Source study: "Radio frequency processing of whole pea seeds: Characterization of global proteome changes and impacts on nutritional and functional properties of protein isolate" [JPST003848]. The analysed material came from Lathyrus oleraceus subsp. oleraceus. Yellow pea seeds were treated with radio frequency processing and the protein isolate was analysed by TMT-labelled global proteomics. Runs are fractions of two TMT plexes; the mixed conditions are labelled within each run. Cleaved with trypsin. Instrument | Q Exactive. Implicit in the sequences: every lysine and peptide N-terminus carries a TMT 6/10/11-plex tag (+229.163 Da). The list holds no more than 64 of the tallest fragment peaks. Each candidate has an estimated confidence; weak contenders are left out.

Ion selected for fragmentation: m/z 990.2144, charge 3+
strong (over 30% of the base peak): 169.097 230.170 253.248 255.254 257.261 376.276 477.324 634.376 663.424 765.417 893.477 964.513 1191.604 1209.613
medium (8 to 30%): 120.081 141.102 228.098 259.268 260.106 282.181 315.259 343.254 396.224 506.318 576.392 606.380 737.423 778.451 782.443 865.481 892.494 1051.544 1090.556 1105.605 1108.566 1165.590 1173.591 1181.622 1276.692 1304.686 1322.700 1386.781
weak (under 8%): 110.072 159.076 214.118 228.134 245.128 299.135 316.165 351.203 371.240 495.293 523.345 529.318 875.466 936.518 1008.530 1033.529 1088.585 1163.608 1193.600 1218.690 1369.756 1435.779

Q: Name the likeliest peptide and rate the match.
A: LYQMQASGTLLFPAINVNDSVTK
Assignment confidence: very strong, 99%

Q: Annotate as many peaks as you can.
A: 120.081 immonium F, 141.102 internal-PA-CO, 159.076 internal-AS, 169.097 internal-PA, 214.118 internal-NV, 228.134 internal-IN, 230.170 cleaved tag, 245.128 internal-FP, 260.106 internal-QM, 282.181 internal-PAI, 315.259 a(1), 316.165 internal-FPA, 343.254 b(1), 376.276 y(1), 396.224 internal-PAIN, 477.324 y(2), 495.293 internal-PAINV, 506.318 b(2), 576.392 y(3), 606.380 a(3), 634.376 b(3), 663.424 y(4), 737.423 a(4), 765.417 b(4), 778.451 y(5), 865.481 a(5), 875.466 b(5)-H2O, 892.494 y(6), 893.477 b(5), 936.518 a(6), 964.513 b(6), 1033.529 b(7)-H2O, 1051.544 b(7), 1088.585 y(8)-NH3, 1090.556 b(8)-H2O, 1105.605 y(8), 1108.566 b(8), 1181.622 a(9), 1191.604 b(9)-H2O, 1209.613 b(9), 1218.690 y(9), 1304.686 b(10)-H2O, 1322.700 b(10), 1369.756 y(11)-NH3, 1386.781 y(11), 1435.779 b(11)

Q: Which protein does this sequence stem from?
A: Adenosylhomocysteinase (KIW84_013046, A0A9D5BJ98, Pisum sativum), residues 129 to 151; the same sequence is also encoded elsewhere (other genes: 1).

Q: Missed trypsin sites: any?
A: None.

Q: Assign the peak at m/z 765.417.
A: The peak at m/z 765.417 is b(4): the first 4 residues (LYQM), charge 1+.

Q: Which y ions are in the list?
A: y1, y2, y3, y4, y5, y6, y8, y9 and y11.